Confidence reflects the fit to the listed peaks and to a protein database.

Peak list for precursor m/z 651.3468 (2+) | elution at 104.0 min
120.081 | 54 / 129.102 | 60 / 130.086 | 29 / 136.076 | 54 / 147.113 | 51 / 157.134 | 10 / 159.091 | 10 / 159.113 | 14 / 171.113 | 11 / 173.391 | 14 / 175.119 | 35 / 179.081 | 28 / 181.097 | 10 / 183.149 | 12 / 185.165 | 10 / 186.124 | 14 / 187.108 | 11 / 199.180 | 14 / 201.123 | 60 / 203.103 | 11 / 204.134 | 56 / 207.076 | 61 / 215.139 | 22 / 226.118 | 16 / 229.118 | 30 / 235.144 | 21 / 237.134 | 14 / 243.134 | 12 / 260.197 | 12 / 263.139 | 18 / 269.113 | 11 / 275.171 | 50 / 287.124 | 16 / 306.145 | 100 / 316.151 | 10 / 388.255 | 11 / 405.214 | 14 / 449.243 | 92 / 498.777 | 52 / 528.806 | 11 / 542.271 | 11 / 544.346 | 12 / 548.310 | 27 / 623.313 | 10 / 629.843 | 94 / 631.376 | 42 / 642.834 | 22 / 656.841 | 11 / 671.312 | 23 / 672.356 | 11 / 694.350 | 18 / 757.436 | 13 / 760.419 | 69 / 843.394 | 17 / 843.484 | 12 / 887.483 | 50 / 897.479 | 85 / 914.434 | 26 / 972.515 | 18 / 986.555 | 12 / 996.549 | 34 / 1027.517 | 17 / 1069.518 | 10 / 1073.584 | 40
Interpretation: (+43.01)-YVVHETAALAGK [90%]
Formula: C58H92N16O18
Mass error: +1.1 ppm
Share of listed intensity explained: 59%
Bond coverage: 10 of 11
Observed mass: 1300.679 Da
Residues the ladder does not order: T6-A7
Ion assignments: 129.102 -> y1-H2O, 130.086 -> y1-NH3, 136.076 -> Imm-Y, 147.113 -> y1, 179.081 -> a1, 186.124 -> y2-H2O, 187.108 -> y2-NH3, 204.134 -> y2, 207.076 -> b1, 237.134 -> internal VH, 275.171 -> y3, 306.145 -> b2, 388.255 -> y4, 405.214 -> b3, 449.243 -> y9++, 498.777 -> y10++, 542.271 -> b4, 548.310 -> y11++, 631.376 -> y7, 642.834 -> precursor-NH3++, 671.312 -> b5, 760.419 -> y8, 843.394 -> b7, 897.479 -> y9, 914.434 -> b8, 996.549 -> y10, 1027.517 -> b9

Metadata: Sample conditions: organism: human gut microbiota; material: fecal microbes (stool). Proteins were proteolysed with trypsin. Spectra were recorded on Orbitrap Fusion using HCD fragmentation.